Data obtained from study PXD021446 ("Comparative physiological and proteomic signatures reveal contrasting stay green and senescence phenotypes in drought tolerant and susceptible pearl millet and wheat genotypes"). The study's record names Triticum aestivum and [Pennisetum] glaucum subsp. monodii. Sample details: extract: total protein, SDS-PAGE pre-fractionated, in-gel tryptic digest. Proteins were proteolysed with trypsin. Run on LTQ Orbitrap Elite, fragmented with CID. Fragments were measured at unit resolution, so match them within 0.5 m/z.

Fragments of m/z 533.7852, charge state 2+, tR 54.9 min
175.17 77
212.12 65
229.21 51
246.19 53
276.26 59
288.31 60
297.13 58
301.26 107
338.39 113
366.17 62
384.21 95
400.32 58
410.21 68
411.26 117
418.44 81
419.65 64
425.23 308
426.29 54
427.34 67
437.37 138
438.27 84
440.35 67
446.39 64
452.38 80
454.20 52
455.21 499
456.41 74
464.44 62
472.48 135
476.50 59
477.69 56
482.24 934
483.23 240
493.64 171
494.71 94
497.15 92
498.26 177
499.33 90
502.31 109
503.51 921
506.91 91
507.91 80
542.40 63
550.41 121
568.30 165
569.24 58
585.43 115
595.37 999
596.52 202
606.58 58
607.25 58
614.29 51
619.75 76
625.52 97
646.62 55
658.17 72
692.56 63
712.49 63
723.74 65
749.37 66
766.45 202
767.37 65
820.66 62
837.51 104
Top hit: ASAAK[Carbamyl]LGSYR
Estimated probability: 0.90
Mods: carbamylation on K5; Chemical formula: C45H75N15O15; Calculated monoisotopic mass: 1065.5567 Da; Precursor error: -0.8 ppm; Intensity explained: 51%; Bonds covered: 7 of 9; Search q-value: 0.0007; Residues whose order the peaks leave open: S2-A3, S8-Y9
Peak annotations: 175.17 (y1), 212.12 (b3-H2O), 301.26 (b4), 425.23 (y3), 426.29 (y3 13C), 454.20 (b5-H2O), 455.21 (y8++ or b5-NH3), 482.24 (y4), 483.23 (y4 13C), 498.26 (y9++), 568.30 (b6-NH3), 569.24 (b6-NH3 13C), 585.43 (b6), 595.37 (y5), 596.52 (y5 13C), 712.49 (b8-NH3), 766.45 (y6), 767.37 (y6 13C), 837.51 (y7)